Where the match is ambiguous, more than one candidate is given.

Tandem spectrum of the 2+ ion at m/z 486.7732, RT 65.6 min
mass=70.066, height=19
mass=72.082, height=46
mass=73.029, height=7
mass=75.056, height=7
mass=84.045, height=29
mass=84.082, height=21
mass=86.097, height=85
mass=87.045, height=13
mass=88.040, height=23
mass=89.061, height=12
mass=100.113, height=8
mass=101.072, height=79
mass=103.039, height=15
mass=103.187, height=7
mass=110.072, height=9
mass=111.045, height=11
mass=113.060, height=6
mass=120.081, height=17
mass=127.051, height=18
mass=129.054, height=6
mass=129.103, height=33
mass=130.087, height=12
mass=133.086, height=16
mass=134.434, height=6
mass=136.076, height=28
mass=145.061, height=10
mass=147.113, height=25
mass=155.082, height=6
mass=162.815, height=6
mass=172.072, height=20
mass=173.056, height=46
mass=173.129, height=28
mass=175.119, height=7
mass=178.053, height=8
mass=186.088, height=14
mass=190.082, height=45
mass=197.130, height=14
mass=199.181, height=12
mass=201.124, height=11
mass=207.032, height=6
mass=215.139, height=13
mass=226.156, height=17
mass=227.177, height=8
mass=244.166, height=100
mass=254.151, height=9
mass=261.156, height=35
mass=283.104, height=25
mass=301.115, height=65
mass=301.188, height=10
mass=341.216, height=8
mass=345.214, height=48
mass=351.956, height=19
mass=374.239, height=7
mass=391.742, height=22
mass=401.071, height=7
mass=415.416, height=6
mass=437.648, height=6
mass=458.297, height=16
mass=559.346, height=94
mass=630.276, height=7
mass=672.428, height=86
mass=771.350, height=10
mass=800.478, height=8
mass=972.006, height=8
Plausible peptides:
1) DGQITITPK: 99%
Chemical formula: C42H73N11O15
Calculated monoisotopic mass: 971.5288 Da
Share of listed intensity explained: 63%
Source protein: Valine--tRNA ligase, mitochondrial (VAS1, P07806)
Assignments: y1 (147.113), y2 (244.166), y3 (345.214), y4 (458.297), y5 (559.346), y6 (672.428), b2 (173.056), b3 (301.115), y1-H2O (129.103), y1-NH3 (130.087), y2-H2O (226.156), y7-H2O(2+) (391.742), b3-H2O (283.104), a1 (88.040), a2 (145.061), GQ internal (186.088), IT-H2O internal (197.130), IT internal (215.139), imm P (70.066), imm Q-NH3 (84.045), imm K-NH3 (84.082), imm L/I (86.097), imm Q (101.072)

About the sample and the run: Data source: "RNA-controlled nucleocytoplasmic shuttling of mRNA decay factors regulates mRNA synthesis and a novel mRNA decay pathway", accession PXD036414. Organism of origin: Saccharomyces cerevisiae. Conditions of this sample: treatment: anti-FLAG pull-down (bait Xrn1-FLAG); extract: SDS-PAGE in-gel tryptic digest. The protease used was trypsin. Fragmentation: HCD; instrument: Q Exactive.